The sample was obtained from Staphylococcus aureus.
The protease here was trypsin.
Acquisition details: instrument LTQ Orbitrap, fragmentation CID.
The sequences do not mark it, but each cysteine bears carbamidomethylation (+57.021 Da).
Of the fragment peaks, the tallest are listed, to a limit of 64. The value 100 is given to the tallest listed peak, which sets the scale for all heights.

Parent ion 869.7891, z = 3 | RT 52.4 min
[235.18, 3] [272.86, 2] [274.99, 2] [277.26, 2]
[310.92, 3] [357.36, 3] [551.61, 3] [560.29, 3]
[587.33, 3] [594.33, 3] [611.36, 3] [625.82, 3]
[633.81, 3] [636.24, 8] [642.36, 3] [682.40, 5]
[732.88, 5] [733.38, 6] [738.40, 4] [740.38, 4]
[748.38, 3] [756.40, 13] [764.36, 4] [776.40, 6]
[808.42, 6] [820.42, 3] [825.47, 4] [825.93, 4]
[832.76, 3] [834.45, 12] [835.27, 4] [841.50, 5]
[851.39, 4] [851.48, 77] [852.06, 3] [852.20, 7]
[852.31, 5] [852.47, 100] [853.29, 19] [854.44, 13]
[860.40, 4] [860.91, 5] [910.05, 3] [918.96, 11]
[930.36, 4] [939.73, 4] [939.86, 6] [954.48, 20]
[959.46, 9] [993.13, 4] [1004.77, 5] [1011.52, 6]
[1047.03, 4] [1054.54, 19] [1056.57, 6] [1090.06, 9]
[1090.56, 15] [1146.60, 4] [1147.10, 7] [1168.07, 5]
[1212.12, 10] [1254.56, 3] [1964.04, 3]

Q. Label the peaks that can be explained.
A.
- 625.82: y10++
- 636.24: y5
- 682.40: b7-H2O
- 732.88: y12++
- 733.38: y12++ M+1
- 776.40: y13++
- 808.42: y22+++
- 825.93: y14++
- 854.44: y15++
- 918.96: y16++
- 954.48: y17++
- 959.46: y8
- 1054.54: y19++
- 1056.57: b11
- 1090.06: y20++
- 1090.56: y20++ M+1
- 1146.60: y21++
- 1147.10: y21++ M+1
- 1212.12: y22++

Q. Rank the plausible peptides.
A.
  AIMLASLAEGVSTIYKPLLGEDCR 99%